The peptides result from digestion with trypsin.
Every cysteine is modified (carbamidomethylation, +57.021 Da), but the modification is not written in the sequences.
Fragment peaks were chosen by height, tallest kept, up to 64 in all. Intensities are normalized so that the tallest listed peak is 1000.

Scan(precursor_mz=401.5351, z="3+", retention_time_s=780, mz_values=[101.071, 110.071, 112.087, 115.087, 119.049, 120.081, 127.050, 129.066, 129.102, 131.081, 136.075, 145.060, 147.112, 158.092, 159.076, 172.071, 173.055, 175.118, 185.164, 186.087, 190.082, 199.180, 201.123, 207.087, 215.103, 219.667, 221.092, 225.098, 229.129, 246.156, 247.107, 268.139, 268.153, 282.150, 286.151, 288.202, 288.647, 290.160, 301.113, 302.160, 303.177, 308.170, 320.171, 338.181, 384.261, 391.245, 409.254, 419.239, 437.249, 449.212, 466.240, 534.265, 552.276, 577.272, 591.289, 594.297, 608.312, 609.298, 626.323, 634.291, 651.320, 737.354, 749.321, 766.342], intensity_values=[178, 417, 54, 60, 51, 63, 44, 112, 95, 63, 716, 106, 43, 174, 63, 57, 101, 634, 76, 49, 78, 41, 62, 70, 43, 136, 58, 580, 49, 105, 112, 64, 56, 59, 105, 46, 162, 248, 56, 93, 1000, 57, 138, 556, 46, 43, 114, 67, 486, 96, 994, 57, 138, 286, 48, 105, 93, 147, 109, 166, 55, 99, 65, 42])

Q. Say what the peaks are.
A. 101.071 (Q immonium) | 110.071 (H immonium) | 112.087 (R-NH3 immonium) | 129.066 (internal GA) | 136.075 (Y immonium) | 145.060 (internal DG-CO) | 158.092 (y1-NH3) | 173.055 (internal DG) | 175.118 (y1) | 186.087 (internal GQ) | 201.123 (internal SL) | 207.087 (b2-H2O) | 215.103 (internal VD) | 221.092 (internal YG) | 225.098 (b2) | 229.129 (y2-NH3) | 246.156 (y2) | 286.151 (y3-NH3) | 301.113 (internal DGQ) | 303.177 (y3) | 320.171 (b3-H2O) | 338.181 (b3) | 409.254 (a4) | 419.239 (b4-H2O) | 437.249 (b4) | 449.212 (y4-NH3) | 466.240 (y4) | 534.265 (b5-H2O) | 552.276 (b5) | 577.272 (y5-NH3) | 591.289 (b6-H2O) | 594.297 (y5) | 609.298 (b6) | 634.291 (y6-NH3) | 651.320 (y6) | 737.354 (b7) | 749.321 (y7-NH3) | 766.342 (y7)

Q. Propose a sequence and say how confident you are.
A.
- HSLVDGQYGAR (99%)

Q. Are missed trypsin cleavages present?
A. No site was missed.

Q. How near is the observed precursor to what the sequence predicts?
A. With a calculated m/z of 401.5353, the error comes to -0.4 ppm.